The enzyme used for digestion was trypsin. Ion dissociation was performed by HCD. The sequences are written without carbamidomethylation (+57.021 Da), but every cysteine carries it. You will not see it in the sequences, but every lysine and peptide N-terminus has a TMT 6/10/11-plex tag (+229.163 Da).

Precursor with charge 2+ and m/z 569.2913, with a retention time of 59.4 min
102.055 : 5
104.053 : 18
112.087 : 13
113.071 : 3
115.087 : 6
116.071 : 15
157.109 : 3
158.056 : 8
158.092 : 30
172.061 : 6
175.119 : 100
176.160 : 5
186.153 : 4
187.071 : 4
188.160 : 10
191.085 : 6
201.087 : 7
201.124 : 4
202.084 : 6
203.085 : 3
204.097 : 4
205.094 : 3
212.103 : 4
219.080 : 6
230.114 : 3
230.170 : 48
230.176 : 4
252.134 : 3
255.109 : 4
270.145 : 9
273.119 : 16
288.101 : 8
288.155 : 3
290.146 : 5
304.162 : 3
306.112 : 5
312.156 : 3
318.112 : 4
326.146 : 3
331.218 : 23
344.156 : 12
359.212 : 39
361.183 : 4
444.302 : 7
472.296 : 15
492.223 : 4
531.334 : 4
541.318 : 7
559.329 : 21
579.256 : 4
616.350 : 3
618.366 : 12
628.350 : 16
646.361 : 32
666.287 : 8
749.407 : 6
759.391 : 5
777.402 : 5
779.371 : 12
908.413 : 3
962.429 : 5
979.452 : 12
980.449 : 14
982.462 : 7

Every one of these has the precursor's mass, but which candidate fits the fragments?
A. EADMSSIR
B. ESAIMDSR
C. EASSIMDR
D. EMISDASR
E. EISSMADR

E. Matching the b and y ions to the spectrum gives 3 for A, 3 for B, 4 for C, 3 for D and 12 for E.

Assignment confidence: 99%
Labelled peaks: 102.06 (imm E) | 104.05 (imm M) | 112.09 (imm R-NH3) | 157.11 (y1-H2O) | 158.09 (y1-NH3) | 175.12 (y1) | 187.07 (AD internal) | 191.09 (SM-CO internal) | 201.12 (IS internal) | 203.09 (MA internal) | 219.08 (SM internal) | 230.17 (tag ion) | 270.15 (ISS-H2O internal) | 273.12 (y2-NH3) | 288.10 (SSM-H2O internal) | 288.16 (ISS internal) | 290.15 (y2) | 306.11 (SSM internal) | 318.11 (MAD internal) | 331.22 (a1) | 344.16 (y3-NH3) | 359.21 (b1) | 361.18 (y3) | 444.30 (a2) | 472.30 (b2) | 492.22 (y4) | 531.33 (a3) | 541.32 (b3-H2O) | 559.33 (b3) | 579.26 (y5) | 618.37 (a4) | 628.35 (b4-H2O) | 646.36 (b4) | 666.29 (y6) | 749.41 (a5) | 759.39 (b5-H2O) | 777.40 (b5) | 779.37 (y7)